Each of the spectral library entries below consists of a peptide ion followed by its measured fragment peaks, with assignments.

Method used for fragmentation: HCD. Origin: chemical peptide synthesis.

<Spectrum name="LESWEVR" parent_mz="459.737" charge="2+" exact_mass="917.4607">
<mzs>152.107 158.093 159.092 166.053 170.117 175.119 187.087 197.129 215.139 243.134 246.124 257.161 274.119 274.187 286.645 295.159 316.129 330.166 367.139 368.193 385.151 385.220 386.204 403.162 403.230 572.282 589.310 658.331 659.320 676.341 769.362 787.374 805.385</mzs>
<intensities>1 3 4 1 1 12 1 3 57 22 5 4 7 27 2 1 1 2 1 3 1 1 2 6 12 1 13 3 2 100 1 10 29</intensities>
<label>"" "y1-17" "W immonium" "" "" "y1" "" "" "a2" "b2" "SW-28 internal" "y2-17" "SW internal" "y2" "y4-17^2" "y4^2" "WE internal" "b3" "" "" "ESW-18 internal" "y3-18" "y3-17" "ESW internal" "y3" "y4-17" "y4" "y5-18" "y5-17" "y5" "" "y6-18" "y6"</label>
</Spectrum>
Est. probability: 99%

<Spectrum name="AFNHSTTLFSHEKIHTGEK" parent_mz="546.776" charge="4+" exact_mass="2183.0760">
<mzs>120.081 129.102 136.076 147.113 185.165 187.144 191.118 199.108 207.112 215.139 219.113 227.102 268.166 389.204 438.227 475.923 492.249 515.753 525.576 528.268 528.750 529.014 531.677 534.936 537.270 537.778 538.019 538.276 539.785 540.254 540.594 540.940 541.273 542.276 542.525 543.020 572.299 581.625 583.302 584.296 594.805 617.986 618.318 630.323 644.986 650.325 650.654 652.332 655.997 656.836 656.985 679.998 681.787 685.840 686.002 686.338 688.866 694.353 699.685 705.021 713.377 763.907 807.405 871.427</mzs>
<intensities>52 55 22 31 14 22 47 14 15 25 23 34 48 14 18 17 17 18 15 14 20 14 17 24 23 19 26 38 31 18 33 21 34 98 100 22 17 15 51 28 28 24 31 39 14 17 25 22 83 87 38 46 21 23 20 29 18 23 14 33 33 16 15 30</intensities>
<label>"F immonium" "y1-18" "" "y1" "" "TL-28 internal" "a2" "" "" "TL internal" "b2" "" "" "y10^3" "y11^3" "y12^3" "y17^4" "" "" "" "" "y18^4" "" "" "" "" "" "" "y9^2" "" "" "" "" "prec-18^4" "prec-17^4" "" "y15^3" "" "y10^2" "b15^3" "" "b16^3" "b16^3 13C" "" "" "" "" "" "y17^3" "y11^2" "" "b18^3" "" "" "" "" "" "" "" "y18^3" "y12^2" "y13^2" "b14^2" ""</label>
</Spectrum>
Est. probability: 99%

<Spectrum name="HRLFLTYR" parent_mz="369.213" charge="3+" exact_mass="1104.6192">
<mzs>110.071 112.087 116.071 120.081 133.590 136.076 147.587 158.092 175.119 190.132 203.638 204.129 211.113 220.118 233.165 237.123 255.153 261.159 263.666 265.118 276.661 277.141 277.663 294.167 320.208 321.155 334.205 338.182 349.531 354.537 357.535 360.166 362.713 363.210 372.215 375.724 379.256 384.729 390.225 395.204 407.251 421.219 422.201 439.230 445.256 466.260 475.267 475.779 484.787 509.299 526.325 534.304 537.293 544.804 552.314 554.320 562.297 564.352 639.408 667.404 699.382 750.440 768.451 812.468</mzs>
<intensities>14 2 1 12 3 7 10 3 13 12 2 10 1 5 3 3 2 1 58 2 3 6 43 9 38 4 22 28 3 3 5 1 1 37 2 6 2 7 6 4 8 3 2 100 1 1 2 1 30 1 6 2 9 2 31 38 1 2 2 6 6 2 2 3</intensities>
<label>"H immonium" "R-17 immonium" "" "F immonium" "" "Y immonium" "b2^2" "y1-17" "y1" "" "" "b3^2" "y3-18^2" "y3^2" "LF-28 internal" "TY-28 internal" "" "LF internal" "" "TY internal" "y4^2" "b2-17" "b4^2" "b2" "" "y2-17" "b5^2" "y2" "" "" "" "" "" "prec-18^3" "" "b6-18^2" "a3" "b6^2" "b3-17" "" "b3" "y3-18" "y3-17" "y3" "" "b7^2" "" "y7-18^2" "y7^2" "" "a4" "y4-18" "b4-17" "" "y4" "b4" "" "" "a5" "b5" "y5" "b6-18" "b6" "y6"</label>
</Spectrum>
Est. probability: 99%

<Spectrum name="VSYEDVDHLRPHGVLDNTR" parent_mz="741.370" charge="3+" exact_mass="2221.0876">
<mzs>120.081 129.102 130.086 136.076 147.113 147.414 147.426 175.119 187.108 200.139 233.129 261.123 268.129 390.167 390.209 470.188 581.969 582.817 624.986 627.308 639.358 679.336 705.663 707.886 708.349 708.679 719.374 720.346 720.866 723.338 727.324 732.336 732.837 735.370 736.361 765.402 814.934 821.894 861.469 872.448 881.398 896.799 917.458 917.899 922.439 928.465 936.968 976.487 980.929 981.418 982.412 985.932 997.469 997.973 1008.528 1012.517 1018.502 1062.016 1062.533 1062.958 1063.941 1095.571 1213.576 1214.579</mzs>
<intensities>19 48 13 39 27 12 13 12 24 35 36 29 19 15 17 12 15 22 16 12 12 100 23 65 62 95 11 15 15 14 15 38 44 80 17 43 28 14 15 49 14 12 11 21 13 15 50 18 25 35 62 15 29 54 20 12 62 34 41 12 43 23 12 23</intensities>
<label>"" "" "" "Y immonium" "" "" "" "y1" "b2" "" "" "" "" "" "y3" "" "" "y10^2" "y16^3" "" "y11^2" "y17^3" "" "y12^2" "y18^3" "y18^3 13C" "" "" "" "" "" "" "" "prec-18^3" "" "y13^2" "y14^2" "" "" "y15^2" "" "" "" "" "" "y16-17^2" "y16^2" "" "" "" "" "" "" "" "y9" "" "y17^2" "y18^2" "" "" "" "" "" "b10"</label>
</Spectrum>
Est. probability: 99%